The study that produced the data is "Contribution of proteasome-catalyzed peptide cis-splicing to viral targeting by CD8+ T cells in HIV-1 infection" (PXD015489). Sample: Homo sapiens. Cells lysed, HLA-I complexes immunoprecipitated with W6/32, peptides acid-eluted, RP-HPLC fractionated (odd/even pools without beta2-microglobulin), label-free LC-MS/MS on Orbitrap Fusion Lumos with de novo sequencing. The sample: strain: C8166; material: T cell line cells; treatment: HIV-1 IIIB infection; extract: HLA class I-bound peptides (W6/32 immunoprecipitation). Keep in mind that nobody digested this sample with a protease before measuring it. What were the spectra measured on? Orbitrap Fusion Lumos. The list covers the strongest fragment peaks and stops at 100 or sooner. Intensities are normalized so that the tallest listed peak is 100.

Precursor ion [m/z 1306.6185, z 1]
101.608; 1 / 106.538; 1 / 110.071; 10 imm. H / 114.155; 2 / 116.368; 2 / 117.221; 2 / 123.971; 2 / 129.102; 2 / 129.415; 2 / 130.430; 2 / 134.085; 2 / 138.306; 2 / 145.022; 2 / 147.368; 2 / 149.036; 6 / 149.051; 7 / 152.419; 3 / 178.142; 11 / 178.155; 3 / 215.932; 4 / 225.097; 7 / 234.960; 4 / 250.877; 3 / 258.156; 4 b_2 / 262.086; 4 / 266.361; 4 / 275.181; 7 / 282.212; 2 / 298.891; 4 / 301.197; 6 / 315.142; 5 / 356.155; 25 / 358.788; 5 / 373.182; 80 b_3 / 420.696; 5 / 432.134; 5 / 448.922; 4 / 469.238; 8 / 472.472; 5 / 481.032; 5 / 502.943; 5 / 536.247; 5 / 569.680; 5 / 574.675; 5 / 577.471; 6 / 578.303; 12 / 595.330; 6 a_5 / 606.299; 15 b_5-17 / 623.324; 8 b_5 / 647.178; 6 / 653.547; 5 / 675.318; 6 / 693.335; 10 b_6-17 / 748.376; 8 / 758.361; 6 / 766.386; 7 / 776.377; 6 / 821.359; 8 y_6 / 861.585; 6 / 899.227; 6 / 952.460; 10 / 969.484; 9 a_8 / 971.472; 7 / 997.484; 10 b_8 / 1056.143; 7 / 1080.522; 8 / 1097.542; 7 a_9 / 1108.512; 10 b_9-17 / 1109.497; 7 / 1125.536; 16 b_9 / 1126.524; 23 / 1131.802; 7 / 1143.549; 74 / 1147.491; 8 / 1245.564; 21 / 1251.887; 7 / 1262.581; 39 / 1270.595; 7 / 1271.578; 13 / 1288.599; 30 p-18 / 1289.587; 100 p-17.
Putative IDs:
1) RTDLHSTWQY, 99%
Calculated mass: 1305.6102 Da | Share of listed intensity explained: 39% | From protein: Potassium voltage-gated channel subfamily KQT member 2 (KCNQ2, O43526) | Position in protein: 353-362 | Species: Homo sapiens | Measured neutral mass: 1305.611 Da | Order not shown by the fragments: R1-T2, S6-W8